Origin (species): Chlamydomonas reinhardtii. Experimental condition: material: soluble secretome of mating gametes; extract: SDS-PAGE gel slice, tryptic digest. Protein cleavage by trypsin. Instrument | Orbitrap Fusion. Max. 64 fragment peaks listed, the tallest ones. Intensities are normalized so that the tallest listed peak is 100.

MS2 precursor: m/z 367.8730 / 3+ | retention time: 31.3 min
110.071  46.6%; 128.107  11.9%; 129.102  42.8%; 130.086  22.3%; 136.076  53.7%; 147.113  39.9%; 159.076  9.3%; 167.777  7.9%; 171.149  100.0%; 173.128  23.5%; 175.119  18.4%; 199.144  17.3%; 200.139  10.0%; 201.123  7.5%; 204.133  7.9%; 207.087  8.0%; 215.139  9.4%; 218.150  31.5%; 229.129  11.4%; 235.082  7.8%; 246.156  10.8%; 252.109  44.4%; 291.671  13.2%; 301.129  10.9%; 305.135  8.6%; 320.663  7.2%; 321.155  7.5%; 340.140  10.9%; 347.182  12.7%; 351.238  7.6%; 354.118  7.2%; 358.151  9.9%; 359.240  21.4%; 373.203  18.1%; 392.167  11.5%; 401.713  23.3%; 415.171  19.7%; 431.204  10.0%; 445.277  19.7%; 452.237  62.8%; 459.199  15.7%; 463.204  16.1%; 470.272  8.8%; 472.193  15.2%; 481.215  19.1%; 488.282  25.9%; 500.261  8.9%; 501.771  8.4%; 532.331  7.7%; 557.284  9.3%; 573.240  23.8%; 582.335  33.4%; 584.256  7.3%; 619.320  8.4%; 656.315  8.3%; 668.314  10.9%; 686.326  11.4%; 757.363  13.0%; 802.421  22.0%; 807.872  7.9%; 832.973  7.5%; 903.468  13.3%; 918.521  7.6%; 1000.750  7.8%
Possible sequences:
* VVTGYHNIAK (confidence 99%)
PTMs: none
Error: -0.6 ppm
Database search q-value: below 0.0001
Source protein: ATP phosphoribosyltransferase (CHLRE_09g410650v5, A0A2K3DFM2)
Position in protein: 209-218
Species: Chlamydomonas reinhardtii
Precursor neutral mass: 1100.597 Da
Order not fixed by the main ion series: N7-I8
Assigned peaks: a_2 (171.149), y_8++ (452.237), immonium Y (136.076), immonium H (110.071), int. HN (252.109), y_1-H2O (129.102), y_1 (147.113), y_5 (582.335), y_2 (218.150), y_7++ (401.713), y_1-NH3 (130.086), y_7 (802.421), int. YHN (415.171), y_4 (445.277), y_6++ (373.203), b_2 (199.144), int. TGYH (459.199), int. GYHN (472.193), y_8 (903.468), y_5++ (291.671), int. YH (301.129), y_2-H2O (200.139), int. GYH (358.151), int. TG (159.076), y_9++ (501.771), y_2-NH3 (201.123)